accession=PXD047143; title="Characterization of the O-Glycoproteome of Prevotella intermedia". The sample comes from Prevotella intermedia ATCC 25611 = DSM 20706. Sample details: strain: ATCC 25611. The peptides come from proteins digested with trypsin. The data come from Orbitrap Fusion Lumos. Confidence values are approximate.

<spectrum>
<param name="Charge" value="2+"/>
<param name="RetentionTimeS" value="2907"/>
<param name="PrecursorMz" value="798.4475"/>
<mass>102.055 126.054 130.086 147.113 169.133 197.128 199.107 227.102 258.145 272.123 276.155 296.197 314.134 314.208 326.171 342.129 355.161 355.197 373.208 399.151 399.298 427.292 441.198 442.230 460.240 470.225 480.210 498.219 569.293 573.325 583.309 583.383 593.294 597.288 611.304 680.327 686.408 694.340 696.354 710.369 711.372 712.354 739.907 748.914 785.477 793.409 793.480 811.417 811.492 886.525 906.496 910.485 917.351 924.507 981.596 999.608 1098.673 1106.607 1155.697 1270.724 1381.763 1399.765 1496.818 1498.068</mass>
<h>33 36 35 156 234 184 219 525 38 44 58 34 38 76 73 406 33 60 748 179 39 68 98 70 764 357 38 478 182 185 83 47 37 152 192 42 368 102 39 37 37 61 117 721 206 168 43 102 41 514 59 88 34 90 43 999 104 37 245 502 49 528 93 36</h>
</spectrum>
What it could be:
1) VPEN(deam)GVLTVLISPEK (high)
PTMs: deamidation on N4 | Formula: C72H122N16O24 | Precursor mass error: -0.8 ppm | Explained intensity: 92% | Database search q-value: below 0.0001 | Stretches of unproven order: none
Assigned peaks:
imm(E): 102.06
y1-NH3: 130.09
y1: 147.11
a2: 169.13
b2: 197.13
int. PE-CO: 199.11
int. PE: 227.10
y2-H2O: 258.15
int. N(deam)GV: 272.12
y2: 276.16
int. VLT-H2O: 296.20
int. SPE: 314.13
int. VLT: 314.21
b3: 326.17
int. PEN(deam): 342.13
y3-H2O: 355.20
y3: 373.21
int. PEN(deam)G: 399.15
int. LTVL: 427.29
b4: 441.20
y4-H2O: 442.23
y4: 460.24
a5: 470.23
b5-H2O: 480.21
b5: 498.22
a6: 569.29
y5: 573.33
b6: 597.29
int. PEN(deam)GVL: 611.30
y6: 686.41
b7: 710.37
y14-H2O++: 739.91
y14++: 748.91
y7: 785.48
b8-H2O: 793.41
b8: 811.42
y8: 886.53
b9: 910.49
y9-H2O: 981.60
y9: 999.61
y10: 1098.67
y11: 1155.70
y12: 1270.72
y13-H2O: 1381.76
y13: 1399.77
y14: 1496.82